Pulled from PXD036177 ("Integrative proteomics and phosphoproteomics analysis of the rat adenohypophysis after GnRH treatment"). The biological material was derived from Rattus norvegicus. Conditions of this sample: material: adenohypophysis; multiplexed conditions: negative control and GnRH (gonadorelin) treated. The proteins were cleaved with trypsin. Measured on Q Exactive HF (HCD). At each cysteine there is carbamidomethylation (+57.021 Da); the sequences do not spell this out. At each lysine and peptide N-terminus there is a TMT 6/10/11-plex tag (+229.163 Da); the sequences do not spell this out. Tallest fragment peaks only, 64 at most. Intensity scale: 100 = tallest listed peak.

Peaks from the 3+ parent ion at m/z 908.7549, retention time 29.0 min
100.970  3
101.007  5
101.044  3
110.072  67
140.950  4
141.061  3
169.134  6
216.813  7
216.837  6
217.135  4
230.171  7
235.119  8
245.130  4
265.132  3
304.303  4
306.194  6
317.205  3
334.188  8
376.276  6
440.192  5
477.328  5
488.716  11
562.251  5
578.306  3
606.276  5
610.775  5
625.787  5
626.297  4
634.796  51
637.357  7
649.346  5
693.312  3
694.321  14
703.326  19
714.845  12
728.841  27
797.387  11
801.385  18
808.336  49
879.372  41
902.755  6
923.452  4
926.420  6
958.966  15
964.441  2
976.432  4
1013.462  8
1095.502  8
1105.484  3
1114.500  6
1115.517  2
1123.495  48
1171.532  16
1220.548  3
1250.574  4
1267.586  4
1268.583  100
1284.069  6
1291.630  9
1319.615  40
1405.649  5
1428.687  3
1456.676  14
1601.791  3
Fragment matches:
m/z 376.276: y(1)+
m/z 477.328: y(2)+
m/z 637.357: y(3)+
m/z 797.387: y(4)+
m/z 1013.462: y(6)+
m/z 1114.500: y(7)+
m/z 1171.532: y(8)+
m/z 1268.583: y(9)+
m/z 634.796: y(9)++
m/z 1405.649: y(10)+
m/z 703.326: y(10)++
m/z 801.385: y(12)++
m/z 923.452: y(14)++
m/z 958.966: y(15)++
m/z 317.205: b(1)+
m/z 606.276: b(3)+
m/z 693.312: b(4)+
m/z 808.336: b(5)+
m/z 879.372: b(6)+
m/z 976.432: b(7)+
m/z 1123.495: b(8)+
m/z 1220.548: b(9)+
m/z 1319.615: b(10)+
m/z 1456.676: b(11)+
m/z 728.841: b(11)++
m/z 964.441: b(16)++
m/z 1250.574: y(9)-H2O+
m/z 625.787: y(9)-H2O++
m/z 694.321: y(10)-H2O++
m/z 1115.517: y(18)-H2O++
m/z 1105.484: b(8)-H2O+
m/z 1095.502: a(8)+
m/z 1291.630: a(10)+
m/z 1428.687: a(11)+
m/z 902.755: parent-H2O+++
m/z 217.135: internal PF-CO
m/z 235.119: internal HP
m/z 245.130: internal PF
m/z 334.188: internal PVH
m/z 578.306: internal PFPVH
m/z 110.072: imm(H)
m/z 230.171: whole tag
Interpretation: SCESDAPFPVHPGTSECCTK - 99%
Modifications: only the fixed ones; Formula: C108[13C]8H180N28[15N]2O39S3; Explained intensity: 85%; Backbone bonds with an ion: 17 of 19; Protein match: Vitamin D-binding protein (Gc, P04276); Position in protein: 95-114; Organism: Rattus norvegicus; Measured neutral mass: 2723.243 Da; Stretches of unproven order: C2-E3, S15-E16